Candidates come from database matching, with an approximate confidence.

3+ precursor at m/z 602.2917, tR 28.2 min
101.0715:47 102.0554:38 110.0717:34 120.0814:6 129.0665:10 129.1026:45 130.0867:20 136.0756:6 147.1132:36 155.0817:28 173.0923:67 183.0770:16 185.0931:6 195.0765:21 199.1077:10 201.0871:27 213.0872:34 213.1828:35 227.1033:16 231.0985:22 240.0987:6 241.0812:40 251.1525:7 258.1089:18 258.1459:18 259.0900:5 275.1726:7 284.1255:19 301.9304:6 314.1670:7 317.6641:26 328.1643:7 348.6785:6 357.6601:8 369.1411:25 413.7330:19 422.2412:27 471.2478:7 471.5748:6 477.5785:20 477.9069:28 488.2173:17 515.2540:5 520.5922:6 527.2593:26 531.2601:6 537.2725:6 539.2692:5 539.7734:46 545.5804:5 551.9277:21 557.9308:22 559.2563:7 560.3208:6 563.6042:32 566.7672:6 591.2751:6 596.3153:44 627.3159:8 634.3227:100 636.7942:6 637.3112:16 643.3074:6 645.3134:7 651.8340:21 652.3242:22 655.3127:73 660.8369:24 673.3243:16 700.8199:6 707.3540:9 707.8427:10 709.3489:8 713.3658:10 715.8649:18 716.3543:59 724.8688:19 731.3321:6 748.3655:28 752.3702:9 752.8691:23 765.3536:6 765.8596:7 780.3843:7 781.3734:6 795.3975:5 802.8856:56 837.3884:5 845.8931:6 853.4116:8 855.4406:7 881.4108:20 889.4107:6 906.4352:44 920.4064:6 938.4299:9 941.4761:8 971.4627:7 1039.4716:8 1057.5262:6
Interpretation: EATSRQPEGTNPDFQK
Confidence: high, 90%
Also possible: none close
Elemental formula: C75H117N23O29 | Explained intensity: 50% | Bonds covered: 10 of 15 | Protein match: G protein-regulated inducer of neurite outgrowth 3 (Gprin3, Q8BWS5) | Residues: 438-453 | Species: Mus musculus | Neutral mass: 1803.853 Da | Residues whose order the peaks leave open: E1-A2, S4-Q6, P7-E8, G9-T10
Marked peaks: y5 (634.3227), b6-H2O (655.3127), a2 (173.0923), y14^2 (802.8856), Imm-Q (101.0715), y1-H2O (129.1026), y8 (906.4352), a1 (102.0554), y1 (147.1132), int. PD (213.0872), y6 (748.3655), b2 (201.0871), y3 (422.2412), b5-H2O (527.2593), y5^2 (317.6641), y1-NH3 (130.0867), b8-H2O (881.4108), b3-H2O (284.1255), y2-NH3 (258.1459), int. PDFQ (488.2173), int. PE (227.1033), b6 (673.3243), b2-H2O (183.0770), int. PE-CO (199.1077), y13^2 (752.3702), b9-H2O (938.4299), b10-H2O (1039.4716), b14^2 (765.8596), b6-H2O^2 (328.1643), y2 (275.1726), y8-NH3 (889.4107), y6-NH3 (731.3321), y4 (537.2725), int. PD-CO (185.0931), y10^2 (566.7672), Imm-F (120.0814)

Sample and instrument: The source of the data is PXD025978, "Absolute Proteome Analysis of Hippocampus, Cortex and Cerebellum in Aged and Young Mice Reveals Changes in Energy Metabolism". Organism: Mus musculus. Sample details: strain: C57BL/10J; extract: SDS lysate, MED FASP LysC and trypsin digest. Digestion of the proteins employed trypsin. The fragmentation method was HCD, and the measurements were made on Q Exactive HF.